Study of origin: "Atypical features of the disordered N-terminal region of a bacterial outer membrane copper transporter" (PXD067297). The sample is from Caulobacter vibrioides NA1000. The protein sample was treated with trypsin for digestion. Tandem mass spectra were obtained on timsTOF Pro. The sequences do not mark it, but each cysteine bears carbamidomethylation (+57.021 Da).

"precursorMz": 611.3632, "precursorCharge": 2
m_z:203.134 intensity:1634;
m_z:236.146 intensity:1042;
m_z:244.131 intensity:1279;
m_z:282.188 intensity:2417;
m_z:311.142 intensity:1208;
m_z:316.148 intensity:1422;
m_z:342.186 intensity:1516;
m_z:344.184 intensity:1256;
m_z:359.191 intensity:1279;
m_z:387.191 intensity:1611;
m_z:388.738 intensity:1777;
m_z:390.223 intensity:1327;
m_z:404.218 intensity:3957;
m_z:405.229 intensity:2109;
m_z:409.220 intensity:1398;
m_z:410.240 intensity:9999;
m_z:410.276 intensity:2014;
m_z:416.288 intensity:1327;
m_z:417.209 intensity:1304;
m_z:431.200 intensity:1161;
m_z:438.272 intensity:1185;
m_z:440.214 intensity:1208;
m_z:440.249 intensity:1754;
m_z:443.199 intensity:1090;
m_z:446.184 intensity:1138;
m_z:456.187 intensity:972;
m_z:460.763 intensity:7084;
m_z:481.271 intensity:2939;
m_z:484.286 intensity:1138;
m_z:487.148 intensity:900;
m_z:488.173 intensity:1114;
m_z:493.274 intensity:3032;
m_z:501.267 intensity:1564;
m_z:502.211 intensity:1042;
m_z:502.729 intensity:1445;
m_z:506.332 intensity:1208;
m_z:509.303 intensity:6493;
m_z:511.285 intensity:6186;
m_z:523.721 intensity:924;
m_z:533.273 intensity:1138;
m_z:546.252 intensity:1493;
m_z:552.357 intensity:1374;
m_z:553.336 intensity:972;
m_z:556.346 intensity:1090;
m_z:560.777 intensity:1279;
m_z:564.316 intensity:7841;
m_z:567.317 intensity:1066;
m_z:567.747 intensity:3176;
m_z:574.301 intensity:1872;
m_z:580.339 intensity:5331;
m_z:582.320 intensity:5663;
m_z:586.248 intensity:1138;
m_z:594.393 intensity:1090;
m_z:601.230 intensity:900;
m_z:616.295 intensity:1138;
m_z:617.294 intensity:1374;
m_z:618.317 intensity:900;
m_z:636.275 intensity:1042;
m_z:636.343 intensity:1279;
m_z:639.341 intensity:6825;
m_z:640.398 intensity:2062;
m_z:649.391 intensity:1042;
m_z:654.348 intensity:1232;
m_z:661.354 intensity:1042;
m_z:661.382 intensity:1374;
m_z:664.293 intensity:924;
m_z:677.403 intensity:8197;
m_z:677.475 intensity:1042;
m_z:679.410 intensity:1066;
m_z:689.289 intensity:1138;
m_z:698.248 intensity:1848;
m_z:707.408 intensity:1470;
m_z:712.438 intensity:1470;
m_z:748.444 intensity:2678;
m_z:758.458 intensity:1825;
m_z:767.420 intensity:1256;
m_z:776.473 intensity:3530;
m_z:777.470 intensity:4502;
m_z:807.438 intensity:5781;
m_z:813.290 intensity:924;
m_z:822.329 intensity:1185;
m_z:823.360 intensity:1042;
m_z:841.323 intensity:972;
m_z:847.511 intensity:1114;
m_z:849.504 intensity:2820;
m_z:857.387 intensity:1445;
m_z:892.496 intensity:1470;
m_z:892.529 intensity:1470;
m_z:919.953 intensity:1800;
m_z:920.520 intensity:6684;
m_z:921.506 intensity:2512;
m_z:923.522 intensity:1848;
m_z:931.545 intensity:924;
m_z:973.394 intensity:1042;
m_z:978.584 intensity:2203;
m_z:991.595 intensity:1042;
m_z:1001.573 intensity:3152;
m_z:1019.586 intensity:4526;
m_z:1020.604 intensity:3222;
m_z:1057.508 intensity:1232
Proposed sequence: TAAPVAAGPALVLA
Match confidence: near certain
Modified residues: none
Molecular formula: C56H96N14O16
Theoretical neutral mass: 1220.7129 Da
Precursor mass error: -0.8 ppm
Share of listed intensity explained: 27%
Protein match: dTTP/UTP pyrophosphatase (CCNA_02427, A0A0H3CAF3)
Protein's organism: Caulobacter vibrioides
Specificity: one end was not made by the enzyme
Residues the ladder does not order: T1-A3, P4-V5, P9-A10, L13-A14
Annotation: 244.13 is b3 | 440.25 is b5 | 493.27 is b6-H2O | 511.29 is b6 | 564.32 is b7-H2O | 582.32 is b7 | 639.34 is b8 | 640.40 is y7 | 807.44 is b10 | 920.52 is b11 | 978.58 is y11 | 991.60 is a12 | 1001.57 is b12-H2O | 1019.59 is b12